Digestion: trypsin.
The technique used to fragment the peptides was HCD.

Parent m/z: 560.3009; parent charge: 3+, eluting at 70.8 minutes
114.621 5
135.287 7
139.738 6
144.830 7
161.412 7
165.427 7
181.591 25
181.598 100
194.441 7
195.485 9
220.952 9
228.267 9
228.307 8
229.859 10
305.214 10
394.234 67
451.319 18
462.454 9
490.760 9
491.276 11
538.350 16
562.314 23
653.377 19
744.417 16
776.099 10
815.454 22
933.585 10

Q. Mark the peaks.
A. 305.214 cleaved tag, 451.319 y(1), 491.276 b(2), 538.350 y(2), 562.314 b(3), 653.377 y(3), 744.417 b(5)-H3PO4, 815.454 b(6)-H3PO4

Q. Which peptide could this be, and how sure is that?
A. (tmtpro)-GEALS(ph)ALDSK(tmtpro) 99%

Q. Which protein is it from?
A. Vesicle-trafficking protein SEC22b (Sec22b, O08547), residues 160 to 169.